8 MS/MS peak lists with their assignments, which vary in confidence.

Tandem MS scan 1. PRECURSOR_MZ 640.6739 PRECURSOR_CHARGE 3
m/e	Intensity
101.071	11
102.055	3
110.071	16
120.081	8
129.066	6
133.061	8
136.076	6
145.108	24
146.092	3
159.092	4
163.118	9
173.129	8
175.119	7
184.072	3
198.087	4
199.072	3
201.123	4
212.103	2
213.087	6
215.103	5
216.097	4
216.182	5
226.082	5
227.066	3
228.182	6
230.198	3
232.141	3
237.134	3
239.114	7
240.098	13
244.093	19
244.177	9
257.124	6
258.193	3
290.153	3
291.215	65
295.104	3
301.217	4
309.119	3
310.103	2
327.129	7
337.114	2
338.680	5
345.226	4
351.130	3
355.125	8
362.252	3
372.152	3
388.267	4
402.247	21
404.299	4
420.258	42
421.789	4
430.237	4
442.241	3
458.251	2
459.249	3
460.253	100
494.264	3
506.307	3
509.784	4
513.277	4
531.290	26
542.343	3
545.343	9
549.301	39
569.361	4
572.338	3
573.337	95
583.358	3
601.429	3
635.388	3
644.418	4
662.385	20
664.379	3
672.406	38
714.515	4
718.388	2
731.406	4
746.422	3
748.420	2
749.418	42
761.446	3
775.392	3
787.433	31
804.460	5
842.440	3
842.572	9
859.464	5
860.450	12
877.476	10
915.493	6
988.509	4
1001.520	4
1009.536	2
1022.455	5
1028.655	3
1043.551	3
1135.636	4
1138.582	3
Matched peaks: 291.22 (y1), 420.26 (y2), 549.30 (y3), 662.39 (y4), 749.42 (y5), 877.48 (y6), 244.18 (b1), 345.23 (b2), 460.25 (b3), 573.34 (b4), 672.41 (b5), 787.43 (b6), 915.49 (b7), 1043.55 (b8), 402.25 (y2-H2O), 531.29 (y3-H2O), 731.41 (y5-H2O), 859.46 (y6-H2O), 860.45 (y6-NH3), 430.24 (y6-H2O^2+), 988.51 (y7-NH3), 494.26 (y7-H2O^2+), 442.24 (b3-H2O), 216.18 (a1), 545.34 (a4), 173.13 (internal SL-CO), 198.09 (internal QS-H2O), 201.12 (internal SL), 215.10 (internal VN[Deamidated]), 216.10 (internal QS), 244.09 (internal N[Deamidated]Q), 257.12 (internal QQ), 372.15 (internal N[Deamidated]QQ), 101.07 (imm(Q)), 102.06 (imm(E)), 145.11 (intact tag)
Peptide: [iTRAQ4plex]-VTDLVN[Deamidated]QQQSLEEK[iTRAQ4plex] (confident)

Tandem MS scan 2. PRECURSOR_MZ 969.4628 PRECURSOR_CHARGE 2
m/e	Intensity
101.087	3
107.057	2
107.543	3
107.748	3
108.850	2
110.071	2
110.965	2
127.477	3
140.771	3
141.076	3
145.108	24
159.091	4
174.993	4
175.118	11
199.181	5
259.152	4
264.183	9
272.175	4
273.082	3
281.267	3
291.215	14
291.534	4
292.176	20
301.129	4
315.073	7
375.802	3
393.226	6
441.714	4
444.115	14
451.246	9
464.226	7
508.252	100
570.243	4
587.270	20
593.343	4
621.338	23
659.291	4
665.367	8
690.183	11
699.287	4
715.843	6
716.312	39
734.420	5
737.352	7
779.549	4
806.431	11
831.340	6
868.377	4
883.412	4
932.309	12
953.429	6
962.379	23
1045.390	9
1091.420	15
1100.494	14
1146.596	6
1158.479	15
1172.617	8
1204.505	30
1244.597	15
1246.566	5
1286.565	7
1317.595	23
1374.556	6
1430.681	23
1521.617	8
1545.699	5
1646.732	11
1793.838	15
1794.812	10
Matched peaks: 291.22 (y1), 451.25 (y2), 716.31 (y4), 831.34 (y5), 962.38 (y6), 1091.42 (y7), 1204.51 (y8), 1317.60 (y9), 659.29 (y9^2+), 1430.68 (y10), 715.84 (y10^2+), 1545.70 (y11), 1646.73 (y12), 292.18 (b1), 393.23 (b2), 508.25 (b3), 621.34 (b4), 734.42 (b5), 699.29 (y4-NH3), 264.18 (a1), 593.34 (a4), 145.11 (intact tag)
Peptide: [iTRAQ4plex]-FTDLLLEMDENC[Carbamidomethyl]K[iTRAQ4plex] plus a sodium ion in place of a proton (+21.982 Da), site not determined (probable)

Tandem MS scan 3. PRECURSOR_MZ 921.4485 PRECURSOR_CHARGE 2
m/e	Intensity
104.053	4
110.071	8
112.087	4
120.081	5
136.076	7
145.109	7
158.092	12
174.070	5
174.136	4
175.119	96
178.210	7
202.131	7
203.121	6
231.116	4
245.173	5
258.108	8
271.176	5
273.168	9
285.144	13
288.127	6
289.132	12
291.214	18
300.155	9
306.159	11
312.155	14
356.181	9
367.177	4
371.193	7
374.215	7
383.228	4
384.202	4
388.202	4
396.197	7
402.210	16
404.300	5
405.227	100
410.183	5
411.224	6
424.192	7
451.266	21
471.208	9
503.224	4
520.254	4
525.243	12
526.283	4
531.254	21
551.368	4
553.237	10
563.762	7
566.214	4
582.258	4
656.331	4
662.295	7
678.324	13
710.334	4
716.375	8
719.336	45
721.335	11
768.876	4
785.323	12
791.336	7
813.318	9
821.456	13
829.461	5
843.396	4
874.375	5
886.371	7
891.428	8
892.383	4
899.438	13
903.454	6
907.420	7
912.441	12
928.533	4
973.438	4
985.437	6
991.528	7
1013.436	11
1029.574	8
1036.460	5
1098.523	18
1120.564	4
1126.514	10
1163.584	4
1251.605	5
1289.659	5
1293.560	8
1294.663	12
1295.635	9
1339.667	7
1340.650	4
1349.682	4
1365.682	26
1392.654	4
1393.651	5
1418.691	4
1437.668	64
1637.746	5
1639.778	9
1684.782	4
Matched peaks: 175.12 (y1), 306.16 (y2), 405.23 (y3), 520.25 (y4), 716.38 (y6), 829.46 (y7), 928.53 (y8), 1029.57 (y9), 1289.66 (y11), 1418.69 (y12), 202.13 (b1), 273.17 (b2), 424.19 (b3), 553.24 (b4), 813.32 (b6), 1013.44 (b8), 1126.51 (b9), 1437.67 (b12), 158.09 (y1-NH3), 289.13 (y2-NH3), 388.20 (y3-NH3), 503.22 (y4-NH3), 174.14 (a1), 245.17 (a2), 396.20 (a3), 525.24 (a4), 785.32 (a6), 985.44 (a8), 1098.52 (a9), 912.44 (parent-H2O^2+), 203.12 (internal VM-CO), 231.12 (internal VM), 312.16 (internal PVD), 411.22 (internal PVDV), 104.05 (imm(M)), 112.09 (imm(R-NH3)), 145.11 (intact tag)
Peptide: [iTRAQ4plex]-GAEEMETVIPVDVMR, carrying a sodium ion in place of a proton (+21.982 Da) at an undetermined site (probable)

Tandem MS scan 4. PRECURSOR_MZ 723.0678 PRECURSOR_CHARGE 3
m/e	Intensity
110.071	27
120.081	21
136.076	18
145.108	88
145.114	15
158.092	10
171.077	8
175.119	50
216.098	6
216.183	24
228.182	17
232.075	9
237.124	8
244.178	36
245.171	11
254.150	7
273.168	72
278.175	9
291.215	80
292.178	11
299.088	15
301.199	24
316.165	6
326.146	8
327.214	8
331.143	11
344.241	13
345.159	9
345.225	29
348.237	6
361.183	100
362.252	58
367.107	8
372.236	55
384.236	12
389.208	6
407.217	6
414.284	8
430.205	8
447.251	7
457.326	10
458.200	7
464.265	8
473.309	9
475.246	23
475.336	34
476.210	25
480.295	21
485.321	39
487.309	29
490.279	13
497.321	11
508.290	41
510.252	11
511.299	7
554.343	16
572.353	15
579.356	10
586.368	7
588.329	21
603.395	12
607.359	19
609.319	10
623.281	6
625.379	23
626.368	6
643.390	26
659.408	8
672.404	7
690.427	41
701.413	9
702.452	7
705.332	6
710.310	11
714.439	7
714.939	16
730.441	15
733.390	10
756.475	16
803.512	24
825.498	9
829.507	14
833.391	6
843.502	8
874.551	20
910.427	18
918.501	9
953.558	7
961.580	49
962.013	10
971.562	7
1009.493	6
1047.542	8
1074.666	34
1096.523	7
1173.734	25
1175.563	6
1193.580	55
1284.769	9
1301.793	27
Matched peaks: 175.12 (y1), 361.18 (y3), 476.21 (y4), 623.28 (y5), 710.31 (y6), 910.43 (y8), 1009.49 (y9), 1096.52 (y10), 1193.58 (y11), 733.39 (y12^2+), 962.01 (y16^2+), 244.18 (b1), 475.25 (b3), 588.33 (b4), 701.41 (b5), 487.31 (b6^2+), 579.36 (b8^2+), 672.40 (b10^2+), 158.09 (y1-NH3), 458.20 (y4-H2O), 1175.56 (y11-H2O), 216.18 (a1), 447.25 (a3), 345.16 (internal AC[Carbamidomethyl]L), 659.41 (internal C[Carbamidomethyl]LIK[iTRAQ4plex]), 120.08 (imm(F)), 145.11 (intact tag)
Peptide: [iTRAQ4plex]-VAC[Carbamidomethyl]LIK[iTRAQ4plex]PSVSISFN[Deamidated]GER picked at isotope +1 (probable)

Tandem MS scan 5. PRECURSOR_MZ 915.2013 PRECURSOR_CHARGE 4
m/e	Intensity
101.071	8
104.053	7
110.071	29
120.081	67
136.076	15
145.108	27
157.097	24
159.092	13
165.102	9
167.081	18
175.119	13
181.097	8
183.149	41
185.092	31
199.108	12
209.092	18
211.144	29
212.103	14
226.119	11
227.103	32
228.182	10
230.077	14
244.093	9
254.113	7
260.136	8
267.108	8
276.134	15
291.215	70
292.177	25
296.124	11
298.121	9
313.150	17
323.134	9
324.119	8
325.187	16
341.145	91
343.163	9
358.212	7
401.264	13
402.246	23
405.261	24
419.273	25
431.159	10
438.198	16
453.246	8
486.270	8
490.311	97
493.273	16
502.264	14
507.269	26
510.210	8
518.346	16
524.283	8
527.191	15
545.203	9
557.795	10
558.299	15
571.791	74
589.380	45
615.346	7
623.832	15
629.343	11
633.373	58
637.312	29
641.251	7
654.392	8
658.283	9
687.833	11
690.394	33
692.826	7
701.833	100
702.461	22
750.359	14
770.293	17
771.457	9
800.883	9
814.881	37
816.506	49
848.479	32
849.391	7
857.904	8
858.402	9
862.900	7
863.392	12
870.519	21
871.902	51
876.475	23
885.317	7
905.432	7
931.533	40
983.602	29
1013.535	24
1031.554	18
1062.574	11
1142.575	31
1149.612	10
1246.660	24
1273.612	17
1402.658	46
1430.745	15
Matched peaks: 291.22 (y1), 419.27 (y2), 490.31 (y3), 589.38 (y4), 702.46 (y5), 816.51 (y6), 931.53 (y7), 1062.57 (y8), 1149.61 (y9), 1246.66 (y10), 623.83 (y10^2+), 1430.75 (y12), 292.18 (b1), 405.26 (b2), 518.35 (b3), 633.37 (b4), 690.39 (b5), 876.48 (b6), 1013.54 (b7), 507.27 (b7^2+), 1142.58 (b8), 571.79 (b8^2+), 1273.61 (b9), 637.31 (b9^2+), 1402.66 (b10), 701.83 (b10^2+), 750.36 (b11^2+), 814.88 (b12^2+), 871.90 (b13^2+), 401.26 (y2-H2O), 402.25 (y2-NH3), 692.83 (b10-H2O^2+), 862.90 (b13-H2O^2+), 863.39 (b13-NH3^2+), 848.48 (a6), 157.10 (internal PS-CO), 167.08 (internal PS-H2O), 183.15 (internal PL-CO), 185.09 (internal PS), 199.11 (internal EP-CO), 209.09 (internal EP-H2O), 211.14 (internal PL), 212.10 (internal NP), 226.12 (internal QP), 227.10 (internal EP), 230.08 (internal N[Deamidated]N), 244.09 (internal EN), 267.11 (internal HE), 276.13 (internal FQ), 313.15 (internal QPS), 323.13 (internal PEN-H2O), 325.19 (internal NPL), 341.15 (internal PEN), 343.16 (internal N[Deamidated]NL), 358.21 (internal PLF), 431.16 (internal PSMN[Deamidated]), 438.20 (internal PENP), 486.27 (internal PLFQ), 510.21 (internal GWHE), 527.19 (internal HEME), 545.20 (internal PSMN[Deamidated]N), 658.28 (internal PSMN[Deamidated]NL), 101.07 (imm(Q)), 104.05 (imm(M)), 110.07 (imm(H)), 120.08 (imm(F)), 159.09 (imm(W)), 145.11 (intact tag)
Peptide: [iTRAQ4plex]-FILDGWHEMEPENPLFQPSPSMN[Deamidated]NLVAQK[iTRAQ4plex] (probable)

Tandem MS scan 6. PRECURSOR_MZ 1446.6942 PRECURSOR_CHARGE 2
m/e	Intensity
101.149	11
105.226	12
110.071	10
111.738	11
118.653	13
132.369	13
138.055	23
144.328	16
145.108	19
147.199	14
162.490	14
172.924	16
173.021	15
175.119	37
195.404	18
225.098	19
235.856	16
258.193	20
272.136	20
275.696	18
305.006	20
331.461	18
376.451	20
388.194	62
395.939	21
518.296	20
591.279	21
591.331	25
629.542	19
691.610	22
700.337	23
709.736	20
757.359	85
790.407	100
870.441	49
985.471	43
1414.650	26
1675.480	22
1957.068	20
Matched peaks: 175.12 (y1), 985.47 (y8), 1414.65 (y13), 388.19 (b2), 700.34 (b5), 757.36 (b6), 870.44 (b7), 272.14 (y2-NH3), 110.07 (imm(H)), 145.11 (intact tag)
Peptide: [iTRAQ4plex]-ENPSQGLISHVGN[Deamidated]GGSIDEVSFYANR (probable)

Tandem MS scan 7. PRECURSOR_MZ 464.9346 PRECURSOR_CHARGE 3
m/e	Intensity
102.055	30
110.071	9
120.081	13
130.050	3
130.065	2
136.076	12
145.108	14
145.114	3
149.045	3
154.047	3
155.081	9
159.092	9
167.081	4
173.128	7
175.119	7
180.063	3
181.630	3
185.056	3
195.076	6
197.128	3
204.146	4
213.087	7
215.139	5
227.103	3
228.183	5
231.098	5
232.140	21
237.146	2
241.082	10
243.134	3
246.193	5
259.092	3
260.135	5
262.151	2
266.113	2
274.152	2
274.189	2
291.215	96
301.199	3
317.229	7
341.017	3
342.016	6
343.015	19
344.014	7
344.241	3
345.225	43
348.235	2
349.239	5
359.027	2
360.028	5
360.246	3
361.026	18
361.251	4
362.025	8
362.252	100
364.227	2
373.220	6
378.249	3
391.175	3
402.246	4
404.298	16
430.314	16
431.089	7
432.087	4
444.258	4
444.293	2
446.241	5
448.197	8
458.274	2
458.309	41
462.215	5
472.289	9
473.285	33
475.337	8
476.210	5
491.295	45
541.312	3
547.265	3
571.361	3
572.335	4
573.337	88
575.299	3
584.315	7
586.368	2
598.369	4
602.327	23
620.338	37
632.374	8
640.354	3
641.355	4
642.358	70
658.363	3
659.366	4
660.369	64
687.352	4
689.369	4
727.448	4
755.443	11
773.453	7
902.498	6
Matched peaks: 291.22 (y1), 362.25 (y2), 181.63 (y2^2+), 491.30 (y3), 620.34 (y4), 232.14 (b1), 345.23 (b2), 458.31 (b3), 573.34 (b4), 660.37 (b5), 773.45 (b6), 902.50 (b7), 274.19 (y1-NH3), 344.24 (y2-H2O), 473.29 (y3-H2O), 237.15 (y3-H2O^2+), 602.33 (y4-H2O), 642.36 (b5-H2O), 755.44 (b6-H2O), 204.15 (a1), 317.23 (a2), 430.31 (a3), 632.37 (a5), 215.14 (internal LE-CO), 231.10 (internal EE-CO), 241.08 (internal EE-H2O), 243.13 (internal LE), 259.09 (internal EE), 102.06 (imm(E)), 145.11 (intact tag)
Peptide: [iTRAQ4plex]-SLLN[Deamidated]SLEEAK[iTRAQ4plex] (confident)

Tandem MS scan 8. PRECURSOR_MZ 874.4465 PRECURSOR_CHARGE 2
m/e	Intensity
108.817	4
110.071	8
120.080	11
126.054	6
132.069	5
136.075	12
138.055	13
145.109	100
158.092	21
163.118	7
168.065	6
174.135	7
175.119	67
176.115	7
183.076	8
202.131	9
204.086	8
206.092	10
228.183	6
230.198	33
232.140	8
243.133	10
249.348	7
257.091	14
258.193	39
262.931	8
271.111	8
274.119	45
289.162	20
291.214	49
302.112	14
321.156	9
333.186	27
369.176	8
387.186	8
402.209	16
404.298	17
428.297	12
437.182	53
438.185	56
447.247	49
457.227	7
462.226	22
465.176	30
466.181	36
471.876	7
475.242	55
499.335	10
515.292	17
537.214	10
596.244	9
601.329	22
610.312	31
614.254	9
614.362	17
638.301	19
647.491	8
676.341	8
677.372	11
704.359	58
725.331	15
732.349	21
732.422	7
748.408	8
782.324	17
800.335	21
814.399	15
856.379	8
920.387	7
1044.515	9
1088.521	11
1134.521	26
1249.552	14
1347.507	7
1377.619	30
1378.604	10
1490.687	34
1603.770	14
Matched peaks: 175.12 (y1), 232.14 (y2), 333.19 (y3), 462.23 (y4), 704.36 (y6), 1134.52 (y10), 1249.55 (y11), 1377.62 (y13), 1490.69 (y14), 258.19 (b1), 428.30 (b3), 499.34 (b4), 614.36 (b5), 1044.52 (b9), 158.09 (y1-NH3), 230.20 (a1), 457.23 (internal VDLE), 145.11 (intact tag)
Peptide: [iTRAQ4plex]-ILGADTS[Formyl]VDLEETGR (likely); or [iTRAQ4plex]-ILGADT[Formyl]SVDLEETGR (unlikely)
The fragments leave the site open.

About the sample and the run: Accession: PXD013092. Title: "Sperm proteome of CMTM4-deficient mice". The specimen is from Mus musculus. Sample conditions: material: sperm; itraq mix: Cmtm4 knockout and wild type. Proteins were digested with trypsin. Spectra from Q Exactive.